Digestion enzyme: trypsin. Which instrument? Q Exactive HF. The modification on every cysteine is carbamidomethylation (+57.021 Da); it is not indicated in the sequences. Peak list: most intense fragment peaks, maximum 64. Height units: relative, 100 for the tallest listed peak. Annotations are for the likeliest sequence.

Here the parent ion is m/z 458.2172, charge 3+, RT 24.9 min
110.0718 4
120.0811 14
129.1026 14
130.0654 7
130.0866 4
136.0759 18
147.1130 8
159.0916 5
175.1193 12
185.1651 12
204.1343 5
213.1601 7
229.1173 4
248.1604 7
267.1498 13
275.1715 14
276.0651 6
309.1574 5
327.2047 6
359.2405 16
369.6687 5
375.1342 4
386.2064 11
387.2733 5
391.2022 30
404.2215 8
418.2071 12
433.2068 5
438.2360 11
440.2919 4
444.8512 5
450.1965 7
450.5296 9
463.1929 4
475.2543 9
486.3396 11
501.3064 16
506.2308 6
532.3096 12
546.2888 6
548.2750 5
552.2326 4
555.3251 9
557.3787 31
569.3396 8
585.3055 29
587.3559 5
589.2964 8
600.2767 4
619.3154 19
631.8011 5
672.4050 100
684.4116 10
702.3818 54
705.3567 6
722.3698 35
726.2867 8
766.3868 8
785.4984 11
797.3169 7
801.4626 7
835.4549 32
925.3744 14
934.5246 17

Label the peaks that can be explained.
722.3698 y6, 835.4549 y7, 585.3055 y5, 136.0759 Y immonium, 934.5246 y8, 129.1026 y1-H2O, 120.0811 F immonium, 438.2360 y4, 147.1130 y1, 110.0718 H immonium, 375.1342 DCV internal, 130.0866 y1-NH3

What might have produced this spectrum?
YDCVIHFAGYK, 0.99

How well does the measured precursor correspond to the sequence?
The calculated value is m/z 458.2167, and the resulting error is +1.2 ppm.

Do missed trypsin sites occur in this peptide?
None.

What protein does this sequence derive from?
UDP-glucose 4-epimerase (PPAR00522_LOCUS15270, A0A7S0YIF0, Polytomella parva), residues 83 to 93.

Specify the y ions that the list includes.
y1, y4, y5, y6, y7 and y8.